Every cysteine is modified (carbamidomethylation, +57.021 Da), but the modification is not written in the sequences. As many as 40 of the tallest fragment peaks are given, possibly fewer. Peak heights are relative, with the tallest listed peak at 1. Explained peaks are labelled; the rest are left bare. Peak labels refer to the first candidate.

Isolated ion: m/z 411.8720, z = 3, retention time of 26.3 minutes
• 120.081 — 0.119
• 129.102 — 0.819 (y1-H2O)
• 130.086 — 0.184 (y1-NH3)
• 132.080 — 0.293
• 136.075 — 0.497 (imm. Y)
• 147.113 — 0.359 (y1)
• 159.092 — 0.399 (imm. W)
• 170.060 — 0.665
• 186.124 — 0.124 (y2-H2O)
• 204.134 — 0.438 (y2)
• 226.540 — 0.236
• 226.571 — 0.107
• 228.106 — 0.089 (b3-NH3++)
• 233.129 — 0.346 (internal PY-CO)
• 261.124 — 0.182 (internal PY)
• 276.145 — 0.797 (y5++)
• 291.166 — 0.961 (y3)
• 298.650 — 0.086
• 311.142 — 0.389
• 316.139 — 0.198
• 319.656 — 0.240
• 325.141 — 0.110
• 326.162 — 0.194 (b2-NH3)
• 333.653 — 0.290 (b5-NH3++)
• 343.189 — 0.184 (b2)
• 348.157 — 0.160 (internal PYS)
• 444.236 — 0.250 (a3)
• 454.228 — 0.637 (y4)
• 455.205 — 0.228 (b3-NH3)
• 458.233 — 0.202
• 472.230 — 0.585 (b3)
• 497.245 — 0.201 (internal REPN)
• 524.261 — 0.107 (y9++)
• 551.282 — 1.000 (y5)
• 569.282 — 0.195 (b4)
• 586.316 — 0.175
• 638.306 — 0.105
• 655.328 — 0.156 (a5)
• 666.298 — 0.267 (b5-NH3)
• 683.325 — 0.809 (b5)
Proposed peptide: WREPNPYSGK
Estimated confidence: 99%
Mods: none; Elemental formula: C56H80N16O16; Calculated mass: 1232.5938 Da; Precursor mass error: +0.3 ppm; Intensity explained: 78%; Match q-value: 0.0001; Precursor neutral mass: 1232.594 Da; Order not shown by the fragments: none

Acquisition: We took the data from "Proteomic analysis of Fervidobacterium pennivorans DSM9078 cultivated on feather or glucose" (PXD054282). Sample source (organism): Fervidobacterium pennivorans DSM 9078. Recorded for this sample: strain: DSM 9078; genome: CP003260. Proteins were proteolysed with trypsin. The mass spectrometer was Orbitrap Exploris 480.